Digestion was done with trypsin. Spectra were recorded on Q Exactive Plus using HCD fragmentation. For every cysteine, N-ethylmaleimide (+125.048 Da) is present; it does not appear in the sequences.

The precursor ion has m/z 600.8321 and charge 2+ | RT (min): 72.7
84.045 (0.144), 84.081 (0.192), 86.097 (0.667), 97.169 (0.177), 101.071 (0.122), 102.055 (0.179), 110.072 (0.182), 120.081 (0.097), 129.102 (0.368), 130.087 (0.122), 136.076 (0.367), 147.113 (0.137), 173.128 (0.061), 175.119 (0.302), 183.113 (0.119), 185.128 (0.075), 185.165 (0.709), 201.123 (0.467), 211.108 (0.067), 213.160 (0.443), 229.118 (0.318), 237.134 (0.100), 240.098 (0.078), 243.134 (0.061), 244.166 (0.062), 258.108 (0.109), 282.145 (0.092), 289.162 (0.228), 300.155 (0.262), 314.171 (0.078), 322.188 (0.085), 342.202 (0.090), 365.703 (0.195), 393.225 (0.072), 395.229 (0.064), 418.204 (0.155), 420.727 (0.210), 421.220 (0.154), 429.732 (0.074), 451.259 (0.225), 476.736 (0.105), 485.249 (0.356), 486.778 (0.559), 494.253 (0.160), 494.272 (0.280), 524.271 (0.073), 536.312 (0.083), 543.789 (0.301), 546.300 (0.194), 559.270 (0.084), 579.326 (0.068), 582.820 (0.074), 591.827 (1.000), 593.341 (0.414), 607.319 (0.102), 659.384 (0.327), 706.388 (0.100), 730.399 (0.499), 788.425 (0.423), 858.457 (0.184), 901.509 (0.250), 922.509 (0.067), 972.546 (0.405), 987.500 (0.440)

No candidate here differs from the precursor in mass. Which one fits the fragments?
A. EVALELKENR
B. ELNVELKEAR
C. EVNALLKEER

Final answer: A, EVALELKENR.

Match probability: 99%
Peak annotations:
imm E-H2O	84.045
imm K-NH3	84.081
imm L/I	86.097
a1	102.055
y1	175.119
AL internal	185.128
a2	201.123
b2-H2O	211.108
b2	229.118
LE internal	243.134
b3-H2O	282.145
y2	289.162
b3	300.155
ALE internal	314.171
b4-H2O	395.229
y3	418.204
y7 2+	451.259
y8 2+	486.778
b5-H2O	524.271
y9 2+	536.312
y4	546.300
parent-H2O 2+	591.827
y5	659.384
y6	788.425
y7	901.509
y8	972.546